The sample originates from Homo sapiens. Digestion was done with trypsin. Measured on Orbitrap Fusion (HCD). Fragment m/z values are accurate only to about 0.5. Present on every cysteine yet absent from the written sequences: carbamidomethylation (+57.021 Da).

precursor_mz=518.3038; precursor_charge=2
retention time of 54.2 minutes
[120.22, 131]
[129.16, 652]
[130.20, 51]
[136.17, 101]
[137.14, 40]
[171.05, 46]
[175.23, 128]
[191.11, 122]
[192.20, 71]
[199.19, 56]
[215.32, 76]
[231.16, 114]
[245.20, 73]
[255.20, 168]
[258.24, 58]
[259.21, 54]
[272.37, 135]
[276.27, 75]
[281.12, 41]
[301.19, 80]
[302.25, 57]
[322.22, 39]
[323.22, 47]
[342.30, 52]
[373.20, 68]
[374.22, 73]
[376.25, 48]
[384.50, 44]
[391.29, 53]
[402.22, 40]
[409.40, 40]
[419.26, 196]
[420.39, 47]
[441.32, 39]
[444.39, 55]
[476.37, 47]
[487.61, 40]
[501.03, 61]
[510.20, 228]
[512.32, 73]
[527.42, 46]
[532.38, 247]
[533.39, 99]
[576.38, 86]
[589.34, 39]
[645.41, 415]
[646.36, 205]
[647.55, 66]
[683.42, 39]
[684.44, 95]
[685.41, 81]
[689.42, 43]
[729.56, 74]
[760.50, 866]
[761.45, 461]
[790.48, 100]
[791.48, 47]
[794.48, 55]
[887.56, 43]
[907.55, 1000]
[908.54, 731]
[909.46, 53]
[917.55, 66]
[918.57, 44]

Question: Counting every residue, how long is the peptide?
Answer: It contains 8 residues.

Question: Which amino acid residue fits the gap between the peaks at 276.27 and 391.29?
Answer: Gap of 115.02 observed, consistent with residue mass 115.03 for aspartate (D).

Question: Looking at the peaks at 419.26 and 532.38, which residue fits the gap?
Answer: The interval measures 113.12 and matches leucine or isoleucine (L/I), residue mass 113.08.

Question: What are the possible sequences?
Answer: KFDLLFPR
P(correct): 0.99

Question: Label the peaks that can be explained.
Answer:
  175.23 y(1)
  272.37 y(2)
  419.26 y(3)
  532.38 y(4)
  645.41 y(5)
  323.22 y(5)++
  760.50 y(6)
  907.55 y(7)
  276.27 b(2)
  391.29 b(3)
  255.20 y(2)-NH3
  402.22 y(3)-NH3
  258.24 b(2)-H2O
  373.20 b(3)-H2O
  374.22 b(3)-NH3
  476.37 a(4)
  120.22 F immonium
  420.39 y(3) isotope
  533.39 y(4) isotope
  646.36 y(5) isotope
  761.45 y(6) isotope
  908.54 y(7) isotope

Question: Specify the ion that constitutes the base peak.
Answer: The identity of the m/z 907.55 peak is y(7): the last 7 residues (FDLLFPR), charge 1+.